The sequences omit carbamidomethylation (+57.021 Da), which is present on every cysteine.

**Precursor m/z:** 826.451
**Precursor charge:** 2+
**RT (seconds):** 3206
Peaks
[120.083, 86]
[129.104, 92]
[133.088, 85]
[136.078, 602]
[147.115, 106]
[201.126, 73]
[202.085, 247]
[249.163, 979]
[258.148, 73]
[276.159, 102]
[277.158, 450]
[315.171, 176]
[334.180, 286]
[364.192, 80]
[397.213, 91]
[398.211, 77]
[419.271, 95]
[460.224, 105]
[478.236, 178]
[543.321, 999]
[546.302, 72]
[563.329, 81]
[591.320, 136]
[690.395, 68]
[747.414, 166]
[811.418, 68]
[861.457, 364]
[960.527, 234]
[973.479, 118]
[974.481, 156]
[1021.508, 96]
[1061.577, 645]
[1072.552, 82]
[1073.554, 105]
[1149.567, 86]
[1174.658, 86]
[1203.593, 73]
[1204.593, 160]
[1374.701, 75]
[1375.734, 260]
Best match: YISNITVNGFPGIEK
Estimated confidence: firm, 99%
PTMs: none; Bonds covered: 11 of 14; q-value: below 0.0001; Precursor neutral mass: 1650.887 Da; Stretches of unproven order: Y1-I2, P11-I13
Fragment matches:
| m/z | ion |
|---|---|
| 120.083 | F immonium |
| 129.104 | y1-H2O |
| 136.078 | Y immonium |
| 147.115 | y1 |
| 201.126 | int. IS |
| 202.085 | int. SN |
| 249.163 | a2 |
| 258.148 | y2-H2O |
| 276.159 | y2 |
| 277.158 | b2 |
| 315.171 | int. ISN |
| 364.192 | b3 |
| 397.213 | int. PGIE |
| 460.224 | b4-H2O |
| 478.236 | b4 |
| 543.321 | y5 |
| 563.329 | a5 |
| 591.320 | b5 |
| 690.395 | y6 |
| 747.414 | y7 |
| 861.457 | y8 |
| 960.527 | y9 |
| 1061.577 | y10 |
| 1174.658 | y11 |
| 1375.734 | y13 |
Likely interfering peptide: LYGIMVYSTCTITK (2+, m/z 825.43): b3 334.180, y8 973.479, y9 1072.552, y10 1203.593

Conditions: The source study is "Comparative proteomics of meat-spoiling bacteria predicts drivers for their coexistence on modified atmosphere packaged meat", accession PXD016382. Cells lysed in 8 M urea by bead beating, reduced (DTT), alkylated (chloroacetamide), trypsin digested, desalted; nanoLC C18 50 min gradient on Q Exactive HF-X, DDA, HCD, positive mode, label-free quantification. Sample details: material: bacterial cells; medium: meat simulation medium; time: exponential growth phase. Enzyme used for proteolysis: trypsin. For these measurements the instrument was Q Exactive HF-X and fragmentation was done by HCD.